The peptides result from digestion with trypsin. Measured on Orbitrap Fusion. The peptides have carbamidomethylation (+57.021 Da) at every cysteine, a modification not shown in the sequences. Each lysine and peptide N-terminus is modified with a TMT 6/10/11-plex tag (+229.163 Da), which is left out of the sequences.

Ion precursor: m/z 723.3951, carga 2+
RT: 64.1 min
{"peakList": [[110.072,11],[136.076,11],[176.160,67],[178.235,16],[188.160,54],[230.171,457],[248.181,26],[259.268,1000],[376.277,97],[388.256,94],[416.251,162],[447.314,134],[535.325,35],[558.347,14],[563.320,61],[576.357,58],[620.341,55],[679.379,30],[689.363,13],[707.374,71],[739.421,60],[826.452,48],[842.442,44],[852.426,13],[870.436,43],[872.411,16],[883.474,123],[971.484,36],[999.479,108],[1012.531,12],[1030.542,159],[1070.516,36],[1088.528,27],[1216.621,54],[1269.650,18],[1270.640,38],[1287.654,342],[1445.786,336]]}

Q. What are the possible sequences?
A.
1. WFGSYEAK, 99%

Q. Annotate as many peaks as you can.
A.
mz,ion
136.076,immonium Y
230.171,intact tag
376.277,y1+
388.256,a1+
416.251,b1+
447.314,y2+
535.325,a2+
558.347,y3-H2O+
563.320,b2+
576.357,y3+
620.341,b3+
679.379,a4+
689.363,b4-H2O+
707.374,b4+
739.421,y4+
826.452,y5+
842.442,a5+
852.426,b5-H2O+
870.436,b5+
883.474,y6+
971.484,a6+
999.479,b6+
1012.531,y7-H2O+
1030.542,y7+
1070.516,b7+
1445.786,prec+

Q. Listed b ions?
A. b1, b2, b3, b4, b5, b6 and b7.

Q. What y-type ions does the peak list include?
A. y1, y2, y3, y4, y5, y6 and y7.

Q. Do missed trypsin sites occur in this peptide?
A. Count: 0.

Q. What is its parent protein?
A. Uncharacterized zinc protease YmxG (ymxG, Q04805), residues 203 to 210.